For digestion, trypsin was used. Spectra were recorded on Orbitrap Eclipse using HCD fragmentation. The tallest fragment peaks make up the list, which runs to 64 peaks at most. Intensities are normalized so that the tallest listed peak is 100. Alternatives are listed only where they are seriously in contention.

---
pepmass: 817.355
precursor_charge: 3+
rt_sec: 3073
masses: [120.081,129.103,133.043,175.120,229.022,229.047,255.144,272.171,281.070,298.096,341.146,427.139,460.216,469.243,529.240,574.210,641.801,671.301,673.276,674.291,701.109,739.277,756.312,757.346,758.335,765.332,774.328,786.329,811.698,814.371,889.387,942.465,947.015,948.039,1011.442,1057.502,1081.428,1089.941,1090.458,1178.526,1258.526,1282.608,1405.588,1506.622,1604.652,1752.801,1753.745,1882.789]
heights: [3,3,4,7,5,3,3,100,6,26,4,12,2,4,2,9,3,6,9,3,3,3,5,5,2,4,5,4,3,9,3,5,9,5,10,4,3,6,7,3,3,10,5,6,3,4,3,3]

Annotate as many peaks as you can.
120.081 [imm(F)] | 133.043 [a1] | 175.120 [y1] | 255.144 [y2-17] | 272.171 [y2] | 298.096 [b2] | 341.146 [internal PGAD] | 427.139 [b3] | 469.243 [internal PGADK] | 529.240 [y10^2] | 574.210 [b4] | 641.801 [y13^2] | 673.276 [b5] | 756.312 [b6-18] | 757.346 [y7] | 765.332 [y15^2] | 774.328 [b6] | 814.371 [y8] | 889.387 [y17^2] | 942.465 [y9] | 1057.502 [y10] | 1081.428 [b20-17^2] | 1089.941 [b20^2] | 1282.608 [y13]

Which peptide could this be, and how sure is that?
C[Carbamidomethyl]HEFVTFSC[Carbamidomethyl]PGADKGPASDDPR, probability 99%